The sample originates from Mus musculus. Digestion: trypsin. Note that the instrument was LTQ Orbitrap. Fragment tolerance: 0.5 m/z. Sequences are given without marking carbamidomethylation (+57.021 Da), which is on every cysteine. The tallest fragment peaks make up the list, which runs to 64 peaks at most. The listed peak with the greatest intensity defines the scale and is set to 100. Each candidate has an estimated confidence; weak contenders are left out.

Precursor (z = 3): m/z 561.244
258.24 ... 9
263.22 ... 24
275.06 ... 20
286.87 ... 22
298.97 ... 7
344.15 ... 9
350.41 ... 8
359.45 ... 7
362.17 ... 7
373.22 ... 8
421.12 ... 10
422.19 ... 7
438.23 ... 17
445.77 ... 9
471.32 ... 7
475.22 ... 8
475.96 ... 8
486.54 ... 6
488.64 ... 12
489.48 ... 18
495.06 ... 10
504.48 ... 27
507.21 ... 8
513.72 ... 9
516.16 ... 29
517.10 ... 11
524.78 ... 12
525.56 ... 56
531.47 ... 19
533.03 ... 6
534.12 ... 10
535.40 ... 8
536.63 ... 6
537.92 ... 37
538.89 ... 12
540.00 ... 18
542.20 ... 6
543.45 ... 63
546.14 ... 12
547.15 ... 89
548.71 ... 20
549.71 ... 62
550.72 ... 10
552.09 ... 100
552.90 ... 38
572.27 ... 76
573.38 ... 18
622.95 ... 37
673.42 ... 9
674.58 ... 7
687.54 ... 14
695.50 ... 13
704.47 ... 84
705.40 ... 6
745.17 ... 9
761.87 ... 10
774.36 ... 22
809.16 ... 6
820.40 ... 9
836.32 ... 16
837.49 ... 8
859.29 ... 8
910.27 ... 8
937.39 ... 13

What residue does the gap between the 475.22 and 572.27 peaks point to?
Spacing 97.05 -> proline (P), residue mass 97.05.

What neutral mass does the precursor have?
Taking the proton mass 1.00728 off the m/z and then multiplying by 3 gives 1680.710 Da.

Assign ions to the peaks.
y3 +MYR(+6.02): 475.22
y4 +P: 572.27
y4(2+): 286.87
y6 +SD: 774.36
y7 +Y: 937.39
y8(2+) +H: 537.92
y10(2+) +LG: 622.95
y11(2+) +Y: 704.47
b2 +CN: 275.06
b3 +Y: 438.23
b6(2+) +LGH: 373.22
y11-H2O(2+): 695.50
b3-NH3: 421.12
b7-H2O(2+): 445.77
y2 or y5(2+): 344.15
y4 isotope: 573.38

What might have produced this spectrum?
CNYLGHYSDPMYR(+6.02) - 99%

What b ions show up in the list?
b2, b3 and b6.

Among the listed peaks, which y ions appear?
y3, y4, y6, y7, y8, y10 and y11.